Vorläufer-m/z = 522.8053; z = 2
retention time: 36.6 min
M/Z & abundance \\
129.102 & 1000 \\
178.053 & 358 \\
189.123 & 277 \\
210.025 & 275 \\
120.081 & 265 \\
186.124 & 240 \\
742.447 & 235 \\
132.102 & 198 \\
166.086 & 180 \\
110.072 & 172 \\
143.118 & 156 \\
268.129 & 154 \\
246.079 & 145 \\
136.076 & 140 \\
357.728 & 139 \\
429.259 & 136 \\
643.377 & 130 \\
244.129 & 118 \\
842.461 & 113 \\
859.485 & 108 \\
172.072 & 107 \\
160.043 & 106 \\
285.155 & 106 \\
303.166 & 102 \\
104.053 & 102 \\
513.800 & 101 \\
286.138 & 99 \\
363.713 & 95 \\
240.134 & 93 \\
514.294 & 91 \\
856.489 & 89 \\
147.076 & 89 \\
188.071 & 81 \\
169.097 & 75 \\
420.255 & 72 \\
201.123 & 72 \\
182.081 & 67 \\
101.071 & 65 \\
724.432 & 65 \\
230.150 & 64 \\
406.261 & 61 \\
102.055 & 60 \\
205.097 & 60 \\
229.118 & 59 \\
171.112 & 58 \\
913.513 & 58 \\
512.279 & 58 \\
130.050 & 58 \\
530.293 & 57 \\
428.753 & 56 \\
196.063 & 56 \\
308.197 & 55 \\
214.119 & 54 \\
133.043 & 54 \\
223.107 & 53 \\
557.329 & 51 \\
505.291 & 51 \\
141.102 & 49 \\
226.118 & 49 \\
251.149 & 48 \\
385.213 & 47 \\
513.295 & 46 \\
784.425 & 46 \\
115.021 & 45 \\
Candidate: GKTKDIVNGL - almost certain
Modified residues: none
Precursor mass error: -1.4 ppm
Bonds covered: 6 of 9
Neutral mass: 1043.596 Da
Stretches of unproven order: G1-K2, T3-D5
Fragment matches:
y1+: 132.102
b2-NH3+: 169.097
y2-H2O+: 171.112
b2+: 186.124
y2+: 189.123
y3-H2O+: 285.155
y3-NH3+: 286.138
y3+: 303.166
b5-H2O+: 512.279
p-H2O++: 513.800
p-NH3++: 514.294
b5+: 530.293
b6+: 643.377
b7-H2O+: 724.432
b7+: 742.447
y8-NH3+: 842.461
b8+: 856.489
y8+: 859.485
b9+: 913.513

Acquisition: Species sampled: Homo sapiens. Sample details: material: prefrontal cortex, sarkosyl-insoluble filament extract; clinical group: FTLD-TDP type C; extract: sarkosyl-insoluble, chymotrypsin digest; fraction: 2. The protease used was chymotrypsin. Tandem mass spectra were obtained on Q Exactive Plus by means of HCD fragmentation.